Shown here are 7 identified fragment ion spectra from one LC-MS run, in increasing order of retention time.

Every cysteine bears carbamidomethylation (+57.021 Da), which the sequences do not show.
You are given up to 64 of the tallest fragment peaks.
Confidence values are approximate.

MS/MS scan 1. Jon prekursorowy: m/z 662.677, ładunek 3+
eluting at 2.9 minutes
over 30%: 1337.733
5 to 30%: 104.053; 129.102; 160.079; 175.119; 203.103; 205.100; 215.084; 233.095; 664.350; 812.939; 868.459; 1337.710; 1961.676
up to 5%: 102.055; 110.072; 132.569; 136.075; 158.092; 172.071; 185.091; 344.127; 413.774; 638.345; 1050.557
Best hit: MTESSLPSASKTKKGMFR
Posterior probability: 0.90
Formula: C84H144N24O27S2; Calculated mass: 1985.0074 Da; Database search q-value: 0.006
Identified fragments: 1337.733 -> y12, 205.100 -> a2, 215.084 -> b2-H2O, 175.119 -> y1, 104.053 -> imm M, 233.095 -> b2, 812.939 -> y15²⁺, 868.459 -> y16-H2O²⁺, 638.345 -> y5, 102.055 -> imm E, 344.127 -> b3-H2O, 185.091 -> int. PS, 158.092 -> y1-NH3

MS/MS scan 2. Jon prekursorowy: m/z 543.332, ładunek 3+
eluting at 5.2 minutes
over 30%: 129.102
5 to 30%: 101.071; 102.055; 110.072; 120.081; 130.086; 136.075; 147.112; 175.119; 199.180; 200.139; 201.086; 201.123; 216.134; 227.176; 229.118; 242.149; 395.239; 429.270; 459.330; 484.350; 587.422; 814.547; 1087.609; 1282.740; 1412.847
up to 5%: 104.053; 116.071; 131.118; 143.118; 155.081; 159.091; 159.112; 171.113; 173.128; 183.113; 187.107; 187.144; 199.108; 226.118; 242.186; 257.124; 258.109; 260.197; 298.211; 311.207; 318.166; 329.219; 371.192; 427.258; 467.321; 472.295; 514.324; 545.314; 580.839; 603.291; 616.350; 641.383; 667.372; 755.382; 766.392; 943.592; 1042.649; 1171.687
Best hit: SKLQEVEGAVKAKLK
Posterior probability: 0.99
Formula: C72H130N20O22; Calculated mass: 1626.9669 Da; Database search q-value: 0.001
Identified fragments: 129.102 -> y1-H2O, 1282.740 -> y12-NH3, 216.134 -> b2, 147.112 -> y1, 130.086 -> y1-NH3, 102.055 -> imm E, 814.547 -> y8, 1412.847 -> y13, 459.330 -> y4, 587.422 -> y5, 101.071 -> imm Q, 311.207 -> b3-H2O, 258.109 -> int. EGA, 943.592 -> y9, 260.197 -> y2, 1171.687 -> y11, 371.192 -> int. LQE, 472.295 -> y9²⁺, 1042.649 -> y10, 329.219 -> b3, 667.372 -> b6-H2O, 242.186 -> y2-H2O, 199.108 -> b2-NH3, 641.383 -> y12-H2O²⁺

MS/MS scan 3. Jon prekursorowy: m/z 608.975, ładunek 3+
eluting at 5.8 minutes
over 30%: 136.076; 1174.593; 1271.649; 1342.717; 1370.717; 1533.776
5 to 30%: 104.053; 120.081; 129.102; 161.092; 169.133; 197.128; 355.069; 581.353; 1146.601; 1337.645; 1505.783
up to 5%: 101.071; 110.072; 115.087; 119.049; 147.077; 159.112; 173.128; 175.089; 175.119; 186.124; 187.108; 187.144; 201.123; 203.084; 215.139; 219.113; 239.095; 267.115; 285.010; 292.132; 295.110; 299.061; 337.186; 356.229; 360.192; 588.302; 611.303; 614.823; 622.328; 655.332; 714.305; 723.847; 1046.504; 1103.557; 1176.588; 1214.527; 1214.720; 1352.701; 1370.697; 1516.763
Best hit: KGNYAERVGAGAPVYMAA
Posterior probability: 0.90
Formula: C80H125N23O24S; Calculated mass: 1823.8989 Da; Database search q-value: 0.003
Identified fragments: 1370.717 -> b14, 1174.593 -> b12, 136.076 -> imm Y, 1342.717 -> a14, 1271.649 -> b13, 1533.776 -> b15, 104.053 -> imm M, 1505.783 -> a15, 161.092 -> y2, 1146.601 -> a12, 169.133 -> int. PV-CO, 197.128 -> int. PV, 203.084 -> int. MA, 1103.557 -> b11, 360.192 -> int. PVY, 175.089 -> int. MA-CO, 1352.701 -> b14-H2O, 267.115 -> int. YM-CO, 186.124 -> b2, 292.132 -> y3, 295.110 -> int. YM, 1516.763 -> b15-NH3

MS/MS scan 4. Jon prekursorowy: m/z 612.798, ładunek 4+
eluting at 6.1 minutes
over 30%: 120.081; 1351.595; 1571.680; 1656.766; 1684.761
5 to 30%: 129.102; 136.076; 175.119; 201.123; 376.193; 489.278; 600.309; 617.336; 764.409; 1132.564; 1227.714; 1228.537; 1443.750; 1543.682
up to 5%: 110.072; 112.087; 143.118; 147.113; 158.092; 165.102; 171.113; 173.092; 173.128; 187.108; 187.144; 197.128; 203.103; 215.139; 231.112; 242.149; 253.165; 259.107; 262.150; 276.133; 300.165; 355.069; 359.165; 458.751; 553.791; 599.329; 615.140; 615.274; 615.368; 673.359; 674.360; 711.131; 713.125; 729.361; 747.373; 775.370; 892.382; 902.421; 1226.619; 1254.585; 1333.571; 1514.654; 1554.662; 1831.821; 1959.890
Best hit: ATNYNRGDRSTDYGIFQINSR
Posterior probability: 0.99
Formula: C103H158N34O36; Calculated mass: 2447.1578 Da; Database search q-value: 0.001
Identified fragments: 1571.680 -> b14, 1656.766 -> a15, 1351.595 -> b12, 120.081 -> imm F, 1684.761 -> b15, 489.278 -> y4, 617.336 -> y5, 764.409 -> y6, 1543.682 -> a14, 376.193 -> y3, 136.076 -> imm Y, 175.119 -> y1, 600.309 -> y5-NH3, 1514.654 -> b13, 276.133 -> int. FQ, 1554.662 -> b14-NH3, 1831.821 -> b16, 1333.571 -> b12-H2O, 747.373 -> y6-NH3, 892.382 -> b8, 458.751 -> y8-H2O²⁺, 158.092 -> y1-NH3, 143.118 -> int. GI-CO, 1959.890 -> b17, 173.092 -> b2, 300.165 -> y5-H2O²⁺, 262.150 -> y2, 359.165 -> y3-NH3, 112.087 -> imm R-NH3, 599.329 -> y5-H2O, 242.149 -> int. QI, 171.113 -> int. GI

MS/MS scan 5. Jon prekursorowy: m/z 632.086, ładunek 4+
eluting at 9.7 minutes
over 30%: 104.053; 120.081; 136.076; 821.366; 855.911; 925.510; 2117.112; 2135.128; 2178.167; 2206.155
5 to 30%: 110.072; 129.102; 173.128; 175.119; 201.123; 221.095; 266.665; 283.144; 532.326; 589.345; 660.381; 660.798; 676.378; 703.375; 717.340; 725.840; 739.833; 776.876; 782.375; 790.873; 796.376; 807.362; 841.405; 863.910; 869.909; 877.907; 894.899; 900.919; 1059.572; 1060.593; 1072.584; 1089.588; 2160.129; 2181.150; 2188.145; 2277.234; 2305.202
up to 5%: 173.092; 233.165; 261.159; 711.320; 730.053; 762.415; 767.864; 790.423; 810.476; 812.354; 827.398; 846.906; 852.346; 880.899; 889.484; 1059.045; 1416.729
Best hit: LVREIAQDFKTDLRFQSSAVMA
Posterior probability: 0.90
Formula: C111H181N31O34S; Calculated mass: 2524.3108 Da; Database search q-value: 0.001
Identified fragments: 2206.155 -> b19, 120.081 -> imm F, 2178.167 -> a19, 104.053 -> imm M, 925.510 -> b8, 2135.128 -> b18, 2117.112 -> b18-H2O, 221.095 -> y2, 2188.145 -> b19-H2O, 2277.234 -> a20, 1072.584 -> b9, 2305.202 -> b20, 1059.572 -> b18-NH3²⁺, 1059.045 -> b18-H2O²⁺, 810.476 -> b7, 1416.729 -> b12

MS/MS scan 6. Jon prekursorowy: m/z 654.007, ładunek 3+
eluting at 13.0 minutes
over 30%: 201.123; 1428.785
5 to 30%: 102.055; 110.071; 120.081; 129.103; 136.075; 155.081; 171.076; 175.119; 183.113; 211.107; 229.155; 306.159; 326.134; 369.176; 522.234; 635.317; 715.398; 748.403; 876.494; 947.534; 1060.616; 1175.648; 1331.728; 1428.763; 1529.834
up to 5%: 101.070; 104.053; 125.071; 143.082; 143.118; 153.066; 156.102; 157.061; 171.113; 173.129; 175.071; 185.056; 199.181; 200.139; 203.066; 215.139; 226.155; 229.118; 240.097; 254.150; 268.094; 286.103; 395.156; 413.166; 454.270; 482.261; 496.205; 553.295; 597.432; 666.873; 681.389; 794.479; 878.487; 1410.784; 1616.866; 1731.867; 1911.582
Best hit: EVDSTPGVDLAKILSEMR
Posterior probability: 0.99
Formula: C83H142N22O30S; Calculated mass: 1958.9983 Da; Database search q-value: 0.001
Identified fragments: 1428.785 -> y13, 201.123 -> a2, 748.403 -> y6, 369.176 -> int. PGVD, 876.494 -> y7, 947.534 -> y8, 635.317 -> y5, 306.159 -> y2, 211.107 -> b2-H2O, 1331.728 -> y12, 1175.648 -> y10, 326.134 -> b3-H2O, 155.081 -> int. PG, 522.234 -> y4, 1529.834 -> y14, 1060.616 -> y9, 175.119 -> y1, 102.055 -> a1, 254.150 -> int. PGV, 229.118 -> b2, 482.261 -> int. PGVDL, 203.066 -> int. DS, 104.053 -> imm M, 175.071 -> int. DS-CO, 1410.784 -> y13-H2O, 553.295 -> int. PGVDLA, 413.166 -> b4-H2O, 1616.866 -> y15, 200.139 -> int. AK, 185.056 -> int. DS-H2O

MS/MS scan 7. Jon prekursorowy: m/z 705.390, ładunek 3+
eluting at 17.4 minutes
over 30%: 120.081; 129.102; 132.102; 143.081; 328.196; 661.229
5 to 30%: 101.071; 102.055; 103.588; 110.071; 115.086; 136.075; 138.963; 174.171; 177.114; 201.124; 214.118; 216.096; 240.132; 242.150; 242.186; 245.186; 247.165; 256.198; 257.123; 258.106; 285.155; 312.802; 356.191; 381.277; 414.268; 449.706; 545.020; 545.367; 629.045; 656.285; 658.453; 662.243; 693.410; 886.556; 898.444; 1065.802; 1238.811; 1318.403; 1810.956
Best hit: AAGGVMDVNTALQEVLKTALI
Posterior probability: 0.90
Formula: C92H160N24O30S; Calculated mass: 2113.1453 Da; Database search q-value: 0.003
Identified fragments: 132.102 -> y1, 328.196 -> a5, 143.081 -> b2, 257.123 -> b4, 115.086 -> a2, 356.191 -> b5, 658.453 -> y6, 414.268 -> int. LKTA, 101.071 -> imm Q, 214.118 -> int. GGV, 245.186 -> y2, 285.155 -> int. AGGV, 886.556 -> y8, 102.055 -> imm E, 545.367 -> y5

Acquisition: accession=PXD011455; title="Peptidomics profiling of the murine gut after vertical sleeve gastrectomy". Sample: Mus musculus. The peptides went into the measurement without being digested by a protease. Mass spectrometer: Q Exactive.